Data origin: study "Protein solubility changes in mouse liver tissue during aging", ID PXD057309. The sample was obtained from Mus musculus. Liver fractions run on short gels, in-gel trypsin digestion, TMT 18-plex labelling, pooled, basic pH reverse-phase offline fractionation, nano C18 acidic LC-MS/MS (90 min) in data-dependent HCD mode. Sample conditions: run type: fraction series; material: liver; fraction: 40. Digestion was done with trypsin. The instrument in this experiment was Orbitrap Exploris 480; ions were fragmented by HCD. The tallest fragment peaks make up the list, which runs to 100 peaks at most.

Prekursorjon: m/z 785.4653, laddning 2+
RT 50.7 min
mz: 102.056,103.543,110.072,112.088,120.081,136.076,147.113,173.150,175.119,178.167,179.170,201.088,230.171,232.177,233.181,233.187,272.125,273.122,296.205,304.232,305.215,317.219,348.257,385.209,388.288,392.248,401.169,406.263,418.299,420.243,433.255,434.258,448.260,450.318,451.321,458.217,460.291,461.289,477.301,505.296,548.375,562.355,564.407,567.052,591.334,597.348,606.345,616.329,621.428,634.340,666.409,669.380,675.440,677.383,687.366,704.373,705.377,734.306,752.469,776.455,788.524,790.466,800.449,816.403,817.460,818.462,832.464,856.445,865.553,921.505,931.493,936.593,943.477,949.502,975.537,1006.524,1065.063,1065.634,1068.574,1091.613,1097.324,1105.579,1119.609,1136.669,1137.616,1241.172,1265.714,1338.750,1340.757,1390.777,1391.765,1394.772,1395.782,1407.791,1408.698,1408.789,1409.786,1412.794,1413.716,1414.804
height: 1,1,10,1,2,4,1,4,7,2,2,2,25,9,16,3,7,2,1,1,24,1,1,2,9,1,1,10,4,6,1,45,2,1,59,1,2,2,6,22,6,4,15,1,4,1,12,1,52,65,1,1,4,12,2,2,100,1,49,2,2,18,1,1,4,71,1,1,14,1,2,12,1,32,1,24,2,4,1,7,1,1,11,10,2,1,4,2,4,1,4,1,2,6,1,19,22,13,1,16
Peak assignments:
  451.32 y1
  564.41 y2
  621.43 y3
  752.47 y4
  865.55 y5
  936.59 y6
  1065.63 y7
  1136.67 y8
  434.26 b1
  505.30 b2
  634.34 b3
  705.38 b4
  818.46 b5
  949.50 b6
  1006.52 b7
  1119.61 b8
  460.29 y6-NH3++
  616.33 b3-H2O
  687.37 b4-H2O
  800.45 b5-H2O
  931.49 b6-H2O
  406.26 a1
  477.30 a2
  606.35 a3
  677.38 a4
  790.47 a5
  921.51 a6
  1091.61 a8
  776.46 precursor-H2O++
  201.09 internal-AE
  272.13 internal-AEA
  385.21 internal-AEAI
  102.06 immonium E
  305.22 intact tag
Peptide call: [TMTpro]-EAEAIMGLK[TMTpro]
Assignment confidence: 99%
Formula: C57[13C]14H122N12[15N]4O20S
Monoisotopic mass: 1568.9093 Da
Bond coverage: 8 of 8
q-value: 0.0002
Source protein: Ecotropic viral integration site 5 protein (Evi5, P97366)
Position in protein: 518-526
Residues whose order the peaks leave open: none